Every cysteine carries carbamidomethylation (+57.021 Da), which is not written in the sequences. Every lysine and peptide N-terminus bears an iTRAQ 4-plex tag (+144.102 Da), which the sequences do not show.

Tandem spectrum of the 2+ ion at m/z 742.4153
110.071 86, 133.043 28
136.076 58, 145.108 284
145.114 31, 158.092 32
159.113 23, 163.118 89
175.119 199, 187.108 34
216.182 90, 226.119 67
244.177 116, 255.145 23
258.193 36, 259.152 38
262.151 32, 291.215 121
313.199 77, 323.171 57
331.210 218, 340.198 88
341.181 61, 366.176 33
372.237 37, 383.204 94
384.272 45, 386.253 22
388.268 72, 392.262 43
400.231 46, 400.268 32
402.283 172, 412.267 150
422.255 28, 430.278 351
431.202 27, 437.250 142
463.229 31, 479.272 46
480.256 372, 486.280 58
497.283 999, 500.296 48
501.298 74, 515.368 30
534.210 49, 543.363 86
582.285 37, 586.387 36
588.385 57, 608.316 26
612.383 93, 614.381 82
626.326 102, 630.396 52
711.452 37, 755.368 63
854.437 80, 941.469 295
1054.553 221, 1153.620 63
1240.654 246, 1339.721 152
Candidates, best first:
1) VSVISVEEPPQR [99%]
Mods: only the fixed ones; Molecular formula: C62[13C]3H110N17[15N]O21; Monoisotopic mass: 1482.8164 Da; Share of listed intensity explained: 73%; Bonds covered: 10 of 11; Species: Mus musculus; Stretches of unproven order: P10-Q11
Ion assignments:
* 175.119 = y1
* 400.231 = y3
* 497.283 = y4
* 626.326 = y5
* 755.368 = y6
* 854.437 = y7
* 941.469 = y8
* 1054.553 = y9
* 1153.620 = y10
* 1240.654 = y11
* 244.177 = b1
* 331.210 = b2
* 430.278 = b3
* 543.363 = b4
* 630.396 = b5
* 158.092 = y1-NH3
* 383.204 = y3-NH3
* 479.272 = y4-H2O
* 480.256 = y4-NH3
* 608.316 = y5-H2O
* 313.199 = b2-H2O
* 412.267 = b3-H2O
* 612.383 = b5-H2O
* 711.452 = b6-H2O
* 216.182 = a1
* 402.283 = a3
* 515.368 = a4
* 159.113 = int. SV-CO
* 187.108 = int. SV
* 226.119 = int. PQ
* 323.171 = int. PPQ
* 145.108 = cleaved tag

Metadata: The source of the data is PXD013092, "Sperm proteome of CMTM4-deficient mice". Origin (species): Mus musculus. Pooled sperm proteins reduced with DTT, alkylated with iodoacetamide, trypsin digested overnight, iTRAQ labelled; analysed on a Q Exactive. Experimental condition: material: sperm; itraq mix: Cmtm4 knockout and wild type. Cleavage enzyme: trypsin. Data were collected on Q Exactive.